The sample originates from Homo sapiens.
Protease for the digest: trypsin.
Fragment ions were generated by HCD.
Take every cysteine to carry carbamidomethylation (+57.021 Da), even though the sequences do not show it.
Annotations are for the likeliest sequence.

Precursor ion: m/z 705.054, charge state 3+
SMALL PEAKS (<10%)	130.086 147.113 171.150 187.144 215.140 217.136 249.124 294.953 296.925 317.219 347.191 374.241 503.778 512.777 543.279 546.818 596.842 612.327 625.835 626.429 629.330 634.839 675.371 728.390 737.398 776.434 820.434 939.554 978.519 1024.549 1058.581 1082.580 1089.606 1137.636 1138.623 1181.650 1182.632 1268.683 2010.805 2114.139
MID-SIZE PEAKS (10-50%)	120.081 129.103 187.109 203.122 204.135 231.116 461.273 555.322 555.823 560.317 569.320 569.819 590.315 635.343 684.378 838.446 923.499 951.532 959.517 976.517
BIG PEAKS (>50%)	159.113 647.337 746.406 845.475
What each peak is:
y1 147.113
y2 204.135
y3 317.219
y3++ 159.113
y4 374.241
y5 461.273
y6 590.315
y7 647.337
y8 746.406
y9 845.475
y10 976.517
y11 1089.606
b2 187.109
b7 776.434
b8 923.499
b9 1024.549
b9++ 512.777
b10 1137.636
b10++ 569.320
b11 1268.683
b11++ 634.839
b12++ 684.378
y1-H2O 129.103
y1-NH3 130.086
y7-H2O 629.330
y8-H2O 728.390
b9-H2O++ 503.778
b10-H2O++ 560.317
b11-H2O++ 625.835
b12-H2O++ 675.371
internal TL-CO 187.144
internal MV-CO 203.122
internal TL 215.140
internal MV 231.116
internal FT 249.124
imm F 120.081
b10++ M+1 569.819
Interpretation: SVKKGFEFTLMVVGESGLGK
Est. probability: 99%
Monoisotopic mass: 2112.1289 Da; Matched intensity: 78%; Bonds covered: 14 of 19; Protein's organism: Homo sapiens; Neutral mass: 2112.140 Da; Order not fixed by the main ion series: S1-V2, K3-E7